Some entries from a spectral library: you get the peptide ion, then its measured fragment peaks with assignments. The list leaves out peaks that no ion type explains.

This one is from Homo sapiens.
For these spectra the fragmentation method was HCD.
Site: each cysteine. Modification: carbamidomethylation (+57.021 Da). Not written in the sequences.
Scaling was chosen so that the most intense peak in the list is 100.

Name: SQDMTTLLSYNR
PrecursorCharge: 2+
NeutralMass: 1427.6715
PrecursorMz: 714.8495
mz_array: [136.077, 175.121, 188.105, 199.073, 201.126, 215.142, 216.100, 219.082, 244.096, 247.078, 289.165, 314.101, 331.128, 452.231, 462.172, 539.263, 652.349, 765.432, 866.482, 950.511, 967.532, 1098.571, 1196.585, 1213.598]
intensity_array: [24.1, 9.9, 4.3, 11.5, 9.2, 3.8, 56.7, 3.6, 9.3, 3.5, 11.5, 21.7, 88.5, 19.8, 4.1, 66.7, 71.0, 40.8, 71.2, 3.7, 94.2, 39.2, 10.1, 100.0]
ion: ["imm(Y)", "y1", "a2", "b2-NH3", "int. LS", "int. TL", "b2", "int. DM-CO", "int. QD", "int. DM", "y2", "b3-NH3", "b3", "y3", "b4", "y4", "y5", "y6", "y7", "y8-NH3", "y8", "y9", "y10-NH3", "y10"]
ID confidence: 0.99

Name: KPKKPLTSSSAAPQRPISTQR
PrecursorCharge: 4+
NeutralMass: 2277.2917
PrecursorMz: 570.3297
mz_array: [175.117, 183.148, 211.143, 226.155, 257.195, 346.742, 354.246, 361.536, 388.260, 397.264, 432.269, 484.295, 527.816, 541.808, 554.815, 563.327, 564.383, 565.828, 566.076, 566.325, 577.326, 598.847, 599.647, 612.843, 642.350, 656.358, 665.435, 691.367, 699.875, 717.403, 717.739, 743.391, 793.914, 839.478, 850.460, 889.972, 898.985, 963.018, 963.521]
intensity_array: [7.3, 6.1, 4.1, 34.3, 4.7, 5.5, 14.7, 7.4, 4.6, 13.5, 4.2, 4.4, 5.6, 82.6, 5.0, 15.9, 6.9, 43.6, 81.2, 75.2, 51.2, 7.3, 6.1, 53.6, 22.0, 86.9, 28.8, 6.7, 100.0, 49.3, 73.7, 87.7, 54.7, 5.8, 5.5, 7.1, 94.2, 7.3, 13.8]
ion: ["y1", "int. PL-CO", "int. PL", "b2", "int. KK", "b6^2", "b3", "y9^3", "b7-H2O^2", "b7^2", "b8-NH3^2", "b9^2", "b10^2", "y9^2", "b11-NH3^2", "b11^2", "int. PKKPL", "parent-H2O^4", "parent-NH3^4", "parent-NH3^4 13C", "y10^2", "b12^2", "y17^3", "y11^2", "y18^3", "y12^2", "int. PKKPLT", "y13-NH3^2", "y13^2", "y20^3", "y20^3 13C", "y14^2", "y15^2", "y7-H2O", "y16^2", "y17-H2O^2", "y17^2", "y18^2", "y18^2 13C"]
ID confidence: 0.99

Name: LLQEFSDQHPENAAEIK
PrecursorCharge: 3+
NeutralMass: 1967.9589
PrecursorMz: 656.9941
mz_array: [101.072, 102.056, 110.072, 120.081, 129.103, 130.087, 147.113, 199.108, 199.181, 215.140, 227.103, 227.176, 230.114, 240.098, 242.150, 243.135, 258.109, 260.197, 355.235, 371.229, 436.230, 560.278, 568.789, 612.263, 626.303, 645.357, 669.821, 743.354, 798.868, 799.372, 807.875, 862.897, 863.392, 871.453, 871.903, 1008.512]
intensity_array: [29.1, 14.3, 24.9, 40.1, 41.8, 21.7, 42.4, 14.9, 100.0, 26.3, 24.2, 28.4, 8.3, 9.2, 14.7, 14.4, 15.4, 40.7, 8.8, 8.7, 8.7, 16.8, 8.1, 9.5, 10.8, 10.7, 32.6, 30.4, 9.8, 11.7, 28.3, 12.0, 43.8, 87.9, 10.3, 13.9]
ion: ["imm(Q)", "imm(E)", "imm(H)", "imm(F)", "y1-H2O", "y1-NH3", "y1", "int. PE-CO", "a2", "int. EI-CO", "int. PE", "b2", "int. QE-CO", "int. QE-H2O", "int. LQ", "int. EI", "int. QE", "y2", "b3", "y3-H2O", "y8^2", "y10-NH3^2", "y10^2", "int. PENAAE", "y11^2", "y6", "y12^2", "y13^2", "y14-H2O^2", "y14-H2O^2 13C", "y14^2", "y15-H2O^2", "y15-NH3^2", "y8", "y15^2", "y9"]
ID confidence: 0.99

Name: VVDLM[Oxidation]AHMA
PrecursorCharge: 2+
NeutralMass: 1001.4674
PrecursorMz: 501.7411
mz_array: [171.149, 181.108, 199.144, 209.103, 215.102, 221.095, 269.106, 314.171, 340.143, 356.139, 358.154, 376.153, 429.191, 447.191, 452.207, 469.222, 487.178, 512.229, 576.226, 625.314, 689.309, 740.339, 786.328, 804.337, 839.410, 885.391, 903.405]
intensity_array: [100.0, 1.4, 25.0, 7.5, 1.3, 2.8, 7.3, 11.0, 4.1, 3.6, 31.5, 6.4, 12.6, 4.0, 2.4, 3.2, 2.5, 3.7, 12.1, 5.8, 13.9, 34.8, 5.7, 78.3, 9.2, 1.3, 18.0]
ion: ["a2", "int. AH-CO", "b2", "int. AH", "y4^2", "y2", "int. HM", "b3", "y3-H2O", "int. M[Oxidation]AH", "y3", "int. DLM[Oxidation]", "y4", "int. DLM[Oxidation]A", "y8^2", "int. LM[Oxidation]AH", "int. M[Oxidation]AHM", "y5-CH4SO", "y5", "y6-CH4SO", "y6", "y7-CH4SO", "y7-H2O", "y7", "y8-CH4SO", "y8-H2O", "y8"]
ID confidence: 0.99